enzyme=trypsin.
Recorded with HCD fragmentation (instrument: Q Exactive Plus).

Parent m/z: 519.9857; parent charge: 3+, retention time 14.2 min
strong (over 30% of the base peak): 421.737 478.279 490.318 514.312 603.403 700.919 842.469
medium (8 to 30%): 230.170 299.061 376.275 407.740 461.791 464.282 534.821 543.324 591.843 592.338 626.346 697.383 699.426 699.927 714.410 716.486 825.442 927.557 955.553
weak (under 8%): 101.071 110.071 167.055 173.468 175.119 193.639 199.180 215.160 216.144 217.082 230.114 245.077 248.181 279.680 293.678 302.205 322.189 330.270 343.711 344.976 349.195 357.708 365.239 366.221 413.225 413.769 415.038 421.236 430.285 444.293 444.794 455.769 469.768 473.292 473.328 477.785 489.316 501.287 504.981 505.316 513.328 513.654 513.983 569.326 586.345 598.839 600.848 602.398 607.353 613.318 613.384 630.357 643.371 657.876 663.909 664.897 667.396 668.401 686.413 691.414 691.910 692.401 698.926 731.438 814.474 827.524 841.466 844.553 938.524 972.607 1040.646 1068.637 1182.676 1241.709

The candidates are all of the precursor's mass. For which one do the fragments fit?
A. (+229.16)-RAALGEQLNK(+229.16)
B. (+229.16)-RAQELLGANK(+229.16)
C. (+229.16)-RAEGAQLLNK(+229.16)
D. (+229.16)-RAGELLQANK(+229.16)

Pick C, (+229.16)-RAEGAQLLNK(+229.16).

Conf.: confident, 99%
Ions assigned: Imm-Q = 101.071, b1++ = 193.639, tag ion = 230.170, b3++ = 293.678, y3++ = 302.205, b4++ = 322.189, b5-NH3++ = 349.195, b5++ = 357.708, y1+ = 376.275, b6-NH3++ = 413.225, b6++ = 421.737, b7-NH3++ = 469.768, y2-NH3+ = 473.292, b7++ = 478.279, y2+ = 490.318, precursor-H2O+++ = 513.983, precursor-NH3+++ = 514.312, b8++ = 534.821, b3-NH3+ = 569.326, b3+ = 586.345, b9++ = 591.843, y3+ = 603.403, b4-NH3+ = 626.346, b4+ = 643.371, a5+ = 686.413, b5-NH3+ = 697.383, b5+ = 714.410, y4+ = 716.486, a6+ = 814.474, b6-NH3+ = 825.442, y5-NH3+ = 827.524, b6+ = 842.469, y5+ = 844.553, a7+ = 927.557, b7-NH3+ = 938.524, b7+ = 955.553, y7+ = 972.607, a8+ = 1040.646, b8+ = 1068.637, b9+ = 1182.676